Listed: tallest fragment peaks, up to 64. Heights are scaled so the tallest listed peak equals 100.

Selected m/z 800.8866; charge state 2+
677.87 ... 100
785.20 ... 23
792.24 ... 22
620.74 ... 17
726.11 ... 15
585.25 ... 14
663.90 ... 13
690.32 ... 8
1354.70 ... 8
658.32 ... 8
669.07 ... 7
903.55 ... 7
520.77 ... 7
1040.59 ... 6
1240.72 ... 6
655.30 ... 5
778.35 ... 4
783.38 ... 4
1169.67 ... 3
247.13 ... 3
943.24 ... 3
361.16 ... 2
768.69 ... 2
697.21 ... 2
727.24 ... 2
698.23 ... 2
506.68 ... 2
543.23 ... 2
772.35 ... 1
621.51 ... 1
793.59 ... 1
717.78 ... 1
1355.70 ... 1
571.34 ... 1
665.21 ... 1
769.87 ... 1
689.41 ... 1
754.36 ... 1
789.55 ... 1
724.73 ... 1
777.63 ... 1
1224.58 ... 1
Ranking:
* (tmt)-TLVDNMHEANPM (confident, 99%)
Precursor error: -0.1 ppm
Matched intensity: 63%
Cleavages seen: 6 of 11
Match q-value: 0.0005
Protein: pyruvate, phosphate dikinase (PAPYR_9710, A0ABQ8UCJ7)
Location: 699-710
Taxon: Paratrimastix pyriformis
Peak assignments: 247.13 (y2+ +PM), 361.16 (y3+ +N), 658.32 (b4+), 903.55 (b6+ +NM), 1040.59 (b7+ +H), 1169.67 (b8+ +E), 585.25 (b8++), 1240.72 (b9+ +A), 620.74 (b9++), 1354.70 (b10+ +N), 677.87 (b10++), 792.24 (parent-H2O++), 1355.70 (b10+ 13C)

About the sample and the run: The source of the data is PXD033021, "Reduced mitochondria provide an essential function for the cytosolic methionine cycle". The sample was taken from Paratrimastix pyriformis. Sample details: material: cells; tmt channels: differential centrifugation subcellular fractions (LOPIT). Digestion: trypsin. Instrument: Orbitrap Fusion, CID. Fragments were measured at unit resolution, so match them within 0.5 m/z.